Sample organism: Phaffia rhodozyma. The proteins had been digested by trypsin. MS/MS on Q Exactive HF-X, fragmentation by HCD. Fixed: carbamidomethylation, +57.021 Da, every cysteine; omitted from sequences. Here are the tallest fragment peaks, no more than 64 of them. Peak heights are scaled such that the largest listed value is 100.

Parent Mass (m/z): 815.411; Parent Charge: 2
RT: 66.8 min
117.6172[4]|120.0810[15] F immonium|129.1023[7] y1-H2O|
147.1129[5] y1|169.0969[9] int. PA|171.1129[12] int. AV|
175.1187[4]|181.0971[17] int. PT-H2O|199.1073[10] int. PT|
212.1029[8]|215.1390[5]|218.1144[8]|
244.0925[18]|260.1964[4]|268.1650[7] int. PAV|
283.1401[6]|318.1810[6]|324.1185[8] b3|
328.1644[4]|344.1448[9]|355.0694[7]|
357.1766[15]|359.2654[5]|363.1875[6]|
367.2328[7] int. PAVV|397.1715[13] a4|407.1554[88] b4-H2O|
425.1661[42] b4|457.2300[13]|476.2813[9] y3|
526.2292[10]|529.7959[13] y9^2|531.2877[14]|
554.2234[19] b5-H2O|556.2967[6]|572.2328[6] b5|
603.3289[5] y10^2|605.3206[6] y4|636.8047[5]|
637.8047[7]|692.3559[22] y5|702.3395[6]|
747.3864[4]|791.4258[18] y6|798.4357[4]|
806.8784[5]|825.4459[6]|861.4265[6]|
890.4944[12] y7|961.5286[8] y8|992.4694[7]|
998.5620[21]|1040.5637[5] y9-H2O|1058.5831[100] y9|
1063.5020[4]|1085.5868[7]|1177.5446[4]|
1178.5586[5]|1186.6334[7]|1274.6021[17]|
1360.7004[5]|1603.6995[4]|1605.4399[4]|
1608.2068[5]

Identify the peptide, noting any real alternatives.
1) [Gln->pyro-Glu]-QDPTFPAVVSEK[GG]SK: very strong
Probable co-eluting peptide: QDLPNAMNAAEITDK [z=2] - b2 244.0925, b3 357.1766, y3 363.1875, y7 747.3864, y8 861.4265, y9 992.4694, y10 1063.5020, y11 1177.5446, y12 1274.6021